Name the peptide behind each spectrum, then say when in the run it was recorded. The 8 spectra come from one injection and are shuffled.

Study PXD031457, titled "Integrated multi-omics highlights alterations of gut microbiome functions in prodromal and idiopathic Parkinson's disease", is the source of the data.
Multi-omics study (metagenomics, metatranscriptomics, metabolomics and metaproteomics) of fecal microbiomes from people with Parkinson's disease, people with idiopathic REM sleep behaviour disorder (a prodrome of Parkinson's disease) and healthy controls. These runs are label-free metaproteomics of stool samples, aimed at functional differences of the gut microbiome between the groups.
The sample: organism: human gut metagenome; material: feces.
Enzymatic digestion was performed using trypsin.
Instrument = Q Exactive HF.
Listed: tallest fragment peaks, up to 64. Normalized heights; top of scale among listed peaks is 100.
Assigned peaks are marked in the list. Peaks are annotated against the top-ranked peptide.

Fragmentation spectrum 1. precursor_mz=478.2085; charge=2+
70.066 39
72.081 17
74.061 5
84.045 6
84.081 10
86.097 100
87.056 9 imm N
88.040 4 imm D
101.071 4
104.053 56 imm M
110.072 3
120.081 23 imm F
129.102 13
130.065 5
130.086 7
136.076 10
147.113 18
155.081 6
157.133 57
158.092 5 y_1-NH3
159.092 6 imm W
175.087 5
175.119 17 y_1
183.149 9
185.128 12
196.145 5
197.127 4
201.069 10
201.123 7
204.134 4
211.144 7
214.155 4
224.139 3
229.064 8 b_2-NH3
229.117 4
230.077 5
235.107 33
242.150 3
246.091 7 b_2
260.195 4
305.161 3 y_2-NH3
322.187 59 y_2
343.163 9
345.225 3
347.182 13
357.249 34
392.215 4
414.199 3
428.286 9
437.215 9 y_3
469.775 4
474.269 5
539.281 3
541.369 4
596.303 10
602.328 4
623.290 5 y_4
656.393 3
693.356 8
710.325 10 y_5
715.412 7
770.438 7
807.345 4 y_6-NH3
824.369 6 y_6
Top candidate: MNSWDFR (0.99)
Elution time: 60.1 minutes

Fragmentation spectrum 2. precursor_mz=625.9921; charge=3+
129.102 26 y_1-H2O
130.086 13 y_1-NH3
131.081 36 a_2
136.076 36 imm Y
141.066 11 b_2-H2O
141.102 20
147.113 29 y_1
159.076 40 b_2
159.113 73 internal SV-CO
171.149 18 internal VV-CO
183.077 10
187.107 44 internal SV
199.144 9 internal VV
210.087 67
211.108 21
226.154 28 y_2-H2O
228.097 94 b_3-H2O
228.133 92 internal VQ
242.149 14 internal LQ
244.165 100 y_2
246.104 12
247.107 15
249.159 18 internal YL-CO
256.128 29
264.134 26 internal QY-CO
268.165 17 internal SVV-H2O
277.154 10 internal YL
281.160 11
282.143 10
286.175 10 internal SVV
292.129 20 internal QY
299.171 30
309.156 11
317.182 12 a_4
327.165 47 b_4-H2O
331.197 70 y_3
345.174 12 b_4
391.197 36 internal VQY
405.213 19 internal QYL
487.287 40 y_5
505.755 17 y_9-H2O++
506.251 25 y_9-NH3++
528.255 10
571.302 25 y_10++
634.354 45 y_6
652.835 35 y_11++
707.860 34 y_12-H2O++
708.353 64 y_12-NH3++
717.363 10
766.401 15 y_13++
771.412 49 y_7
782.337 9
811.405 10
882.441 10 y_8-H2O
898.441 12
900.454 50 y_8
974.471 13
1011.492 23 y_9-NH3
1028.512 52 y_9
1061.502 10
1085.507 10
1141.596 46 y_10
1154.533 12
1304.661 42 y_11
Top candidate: ASSVVQYLQEHFGVSPK (0.99)
Elution time: 110.9 minutes

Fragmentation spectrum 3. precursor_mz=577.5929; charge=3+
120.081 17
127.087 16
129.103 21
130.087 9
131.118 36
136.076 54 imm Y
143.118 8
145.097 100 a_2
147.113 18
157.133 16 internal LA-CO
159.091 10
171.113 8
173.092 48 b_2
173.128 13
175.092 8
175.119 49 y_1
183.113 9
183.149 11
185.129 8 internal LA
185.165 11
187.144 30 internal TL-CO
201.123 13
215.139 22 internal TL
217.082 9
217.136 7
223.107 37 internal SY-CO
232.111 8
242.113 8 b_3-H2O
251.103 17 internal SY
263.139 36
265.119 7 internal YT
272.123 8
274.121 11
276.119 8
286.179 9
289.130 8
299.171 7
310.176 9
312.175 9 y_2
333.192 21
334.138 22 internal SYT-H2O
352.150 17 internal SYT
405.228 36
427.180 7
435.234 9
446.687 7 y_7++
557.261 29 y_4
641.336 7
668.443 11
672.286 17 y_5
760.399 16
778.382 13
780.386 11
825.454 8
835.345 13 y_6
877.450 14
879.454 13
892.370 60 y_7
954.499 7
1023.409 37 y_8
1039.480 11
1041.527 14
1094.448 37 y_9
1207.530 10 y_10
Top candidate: TASYTLAMGYDNMHR (0.99)
Elution time: 68.5 minutes

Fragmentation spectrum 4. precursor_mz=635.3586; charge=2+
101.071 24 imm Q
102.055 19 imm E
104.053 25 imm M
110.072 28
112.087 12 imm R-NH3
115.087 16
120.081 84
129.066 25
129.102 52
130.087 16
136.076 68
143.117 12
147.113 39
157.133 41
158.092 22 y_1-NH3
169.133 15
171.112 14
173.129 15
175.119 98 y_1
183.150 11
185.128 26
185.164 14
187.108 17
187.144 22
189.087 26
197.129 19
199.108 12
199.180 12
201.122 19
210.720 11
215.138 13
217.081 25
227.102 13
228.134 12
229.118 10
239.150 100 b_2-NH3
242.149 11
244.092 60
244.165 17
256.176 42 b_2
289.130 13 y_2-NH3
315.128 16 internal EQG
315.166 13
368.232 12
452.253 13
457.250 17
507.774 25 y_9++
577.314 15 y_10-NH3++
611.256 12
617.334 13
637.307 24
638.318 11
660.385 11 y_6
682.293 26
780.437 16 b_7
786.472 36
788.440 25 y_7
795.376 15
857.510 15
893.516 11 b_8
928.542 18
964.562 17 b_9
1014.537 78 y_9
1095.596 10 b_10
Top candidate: VRPEQGLLAMR (0.99)
Elution time: 59.9 minutes

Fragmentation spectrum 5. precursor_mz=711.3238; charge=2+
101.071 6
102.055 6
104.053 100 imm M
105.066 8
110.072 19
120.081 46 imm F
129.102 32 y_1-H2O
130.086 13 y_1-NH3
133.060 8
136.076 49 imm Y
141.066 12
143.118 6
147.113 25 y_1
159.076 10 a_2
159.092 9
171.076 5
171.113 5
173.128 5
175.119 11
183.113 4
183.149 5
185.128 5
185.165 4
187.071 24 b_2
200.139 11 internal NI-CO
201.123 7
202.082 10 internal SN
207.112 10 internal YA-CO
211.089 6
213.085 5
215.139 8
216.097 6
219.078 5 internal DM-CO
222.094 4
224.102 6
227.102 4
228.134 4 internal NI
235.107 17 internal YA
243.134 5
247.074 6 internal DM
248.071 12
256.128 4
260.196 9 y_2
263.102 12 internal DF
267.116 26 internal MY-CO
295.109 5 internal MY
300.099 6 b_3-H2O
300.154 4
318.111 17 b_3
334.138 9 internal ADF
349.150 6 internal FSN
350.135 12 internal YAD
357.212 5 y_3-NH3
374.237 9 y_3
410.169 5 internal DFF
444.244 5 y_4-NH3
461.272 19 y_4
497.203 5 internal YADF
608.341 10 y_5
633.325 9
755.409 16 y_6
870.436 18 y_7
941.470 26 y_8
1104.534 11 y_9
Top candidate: ADMYADFFSNIK (0.99)
Elution time: 103.6 minutes

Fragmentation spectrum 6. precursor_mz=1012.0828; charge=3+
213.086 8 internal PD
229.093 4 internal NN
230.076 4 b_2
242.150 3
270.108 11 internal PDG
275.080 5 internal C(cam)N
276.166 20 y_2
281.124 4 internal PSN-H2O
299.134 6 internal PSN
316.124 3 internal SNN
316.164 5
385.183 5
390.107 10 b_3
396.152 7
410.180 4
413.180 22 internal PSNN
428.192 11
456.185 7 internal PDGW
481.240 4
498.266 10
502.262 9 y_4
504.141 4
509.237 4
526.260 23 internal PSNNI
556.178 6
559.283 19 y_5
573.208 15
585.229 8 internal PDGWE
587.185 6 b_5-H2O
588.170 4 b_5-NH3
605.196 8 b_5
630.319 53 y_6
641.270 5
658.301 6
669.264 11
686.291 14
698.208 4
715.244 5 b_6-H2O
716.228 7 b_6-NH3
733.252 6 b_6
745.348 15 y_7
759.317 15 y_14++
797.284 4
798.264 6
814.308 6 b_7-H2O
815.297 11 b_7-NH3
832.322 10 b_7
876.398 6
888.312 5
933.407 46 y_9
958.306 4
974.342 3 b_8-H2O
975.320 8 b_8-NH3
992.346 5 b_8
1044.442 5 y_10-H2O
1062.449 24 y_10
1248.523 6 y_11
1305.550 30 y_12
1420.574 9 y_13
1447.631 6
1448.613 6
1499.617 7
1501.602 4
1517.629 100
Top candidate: NDC(cam)NTQVC(cam)PSNNIPDGWEGMDAGPETR (0.99)
Elution time: 82.4 minutes

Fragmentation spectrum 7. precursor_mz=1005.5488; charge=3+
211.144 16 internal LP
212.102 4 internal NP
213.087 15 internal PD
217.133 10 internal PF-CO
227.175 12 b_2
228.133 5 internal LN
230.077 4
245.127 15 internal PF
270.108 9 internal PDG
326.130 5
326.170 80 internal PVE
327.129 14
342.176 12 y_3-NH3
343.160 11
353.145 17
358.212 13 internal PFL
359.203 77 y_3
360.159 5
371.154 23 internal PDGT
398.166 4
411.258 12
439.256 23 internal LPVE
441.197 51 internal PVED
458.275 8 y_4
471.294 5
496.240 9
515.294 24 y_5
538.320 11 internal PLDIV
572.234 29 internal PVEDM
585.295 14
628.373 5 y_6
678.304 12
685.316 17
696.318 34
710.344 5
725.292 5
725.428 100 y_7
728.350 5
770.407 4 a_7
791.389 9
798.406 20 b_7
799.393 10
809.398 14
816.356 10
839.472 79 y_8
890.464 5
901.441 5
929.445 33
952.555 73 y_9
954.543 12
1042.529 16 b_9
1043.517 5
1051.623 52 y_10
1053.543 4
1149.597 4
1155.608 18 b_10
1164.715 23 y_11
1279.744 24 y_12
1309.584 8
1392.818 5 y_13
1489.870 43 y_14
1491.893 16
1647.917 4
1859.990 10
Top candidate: ILPVEDMPFLPDGTPLDIVLNPLGVPSR (0.99)
Elution time: 130.2 minutes

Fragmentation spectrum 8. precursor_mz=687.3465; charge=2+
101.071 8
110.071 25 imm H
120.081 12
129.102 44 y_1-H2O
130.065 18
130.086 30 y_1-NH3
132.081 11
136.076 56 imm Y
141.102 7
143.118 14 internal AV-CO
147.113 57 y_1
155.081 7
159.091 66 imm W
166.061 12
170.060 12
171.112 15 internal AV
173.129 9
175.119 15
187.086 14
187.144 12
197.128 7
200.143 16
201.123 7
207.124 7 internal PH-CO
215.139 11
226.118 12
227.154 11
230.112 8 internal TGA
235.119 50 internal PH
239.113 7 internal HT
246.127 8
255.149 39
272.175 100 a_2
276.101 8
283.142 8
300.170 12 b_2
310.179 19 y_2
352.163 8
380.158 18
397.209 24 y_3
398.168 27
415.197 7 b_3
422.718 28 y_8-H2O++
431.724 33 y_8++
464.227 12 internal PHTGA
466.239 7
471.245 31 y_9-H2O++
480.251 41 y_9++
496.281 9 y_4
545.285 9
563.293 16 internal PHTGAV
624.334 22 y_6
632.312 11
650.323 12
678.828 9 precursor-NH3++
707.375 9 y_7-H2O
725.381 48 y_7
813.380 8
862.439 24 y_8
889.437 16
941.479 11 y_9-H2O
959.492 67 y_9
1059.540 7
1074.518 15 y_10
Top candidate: WIDPHTGAVSYK (0.99)
Elution time: 56.4 minutes